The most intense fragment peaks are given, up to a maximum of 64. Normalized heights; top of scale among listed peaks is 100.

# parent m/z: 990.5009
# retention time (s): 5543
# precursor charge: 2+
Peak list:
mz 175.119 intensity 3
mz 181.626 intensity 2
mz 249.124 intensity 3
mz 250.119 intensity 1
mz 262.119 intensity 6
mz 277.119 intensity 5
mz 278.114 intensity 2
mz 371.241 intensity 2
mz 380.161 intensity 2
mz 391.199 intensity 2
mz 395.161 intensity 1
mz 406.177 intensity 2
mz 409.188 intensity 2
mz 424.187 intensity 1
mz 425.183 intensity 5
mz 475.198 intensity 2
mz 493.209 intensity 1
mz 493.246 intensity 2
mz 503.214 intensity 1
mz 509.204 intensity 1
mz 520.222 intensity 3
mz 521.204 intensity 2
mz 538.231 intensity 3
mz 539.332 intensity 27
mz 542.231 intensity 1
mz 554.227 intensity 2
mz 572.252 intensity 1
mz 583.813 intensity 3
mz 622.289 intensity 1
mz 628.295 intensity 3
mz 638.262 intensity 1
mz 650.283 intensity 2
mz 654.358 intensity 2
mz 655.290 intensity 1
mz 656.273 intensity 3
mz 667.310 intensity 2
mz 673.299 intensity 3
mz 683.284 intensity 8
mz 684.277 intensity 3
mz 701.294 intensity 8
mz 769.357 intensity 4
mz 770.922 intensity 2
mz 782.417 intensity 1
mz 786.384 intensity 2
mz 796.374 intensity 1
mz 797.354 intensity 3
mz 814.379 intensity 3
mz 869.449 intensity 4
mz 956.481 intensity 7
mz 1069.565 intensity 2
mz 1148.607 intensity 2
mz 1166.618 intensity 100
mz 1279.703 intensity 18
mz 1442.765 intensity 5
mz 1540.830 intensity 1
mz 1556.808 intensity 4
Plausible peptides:
1) EFFNYLPLSSQDPAPVR (prob. 99%)
Mods: none
Molecular formula: C92H134N22O27
Calculated mass: 1978.9789 Da
Mass error: +4.2 ppm
Cleavages seen: 13 of 16
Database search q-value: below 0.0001
Precursor neutral mass: 1978.987 Da
Ions assigned: [(1166.618, "y_11"), (539.332, "y_5"), (1279.703, "y_12"), (701.294, "b_5"), (683.284, "b_5-H2O"), (956.481, "y_9"), (262.119, "int. FN"), (1442.765, "y_13"), (425.183, "int. FNY"), (277.119, "b_2"), (869.449, "y_8"), (1556.808, "y_14"), (814.379, "b_6"), (249.124, "a_2"), (538.231, "b_4"), (175.119, "y_1"), (797.354, "b_6-NH3"), (520.222, "b_4-H2O"), (628.295, "int. PLSSQD"), (673.299, "a_5"), (583.813, "y_11(2+)"), (278.114, "int. NY"), (1069.565, "y_10"), (371.241, "y_3"), (391.199, "int. NYL"), (409.188, "int. FFN"), (1148.607, "y_11-H2O"), (521.204, "b_4-NH3"), (406.177, "b_3-H2O"), (654.358, "y_6"), (786.384, "a_6"), (424.187, "b_3"), (572.252, "int. FFNY"), (250.119, "int. NY-CO"), (782.417, "y_7"), (796.374, "b_6-H2O")]

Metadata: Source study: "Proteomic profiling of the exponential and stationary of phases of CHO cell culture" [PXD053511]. Taxonomy: Cricetulus griseus. The sample: strain: CHO-K1GS (non-antibody producing); material: cell pellet; medium: CD FortiCHO with 4 mM L-glutamine; treatment: cycloheximide before harvest; dose: 100 µg/ml for 5 min; time: 96 h (exponential phase). The digest was prepared with trypsin. Measured on Orbitrap Eclipse (HCD).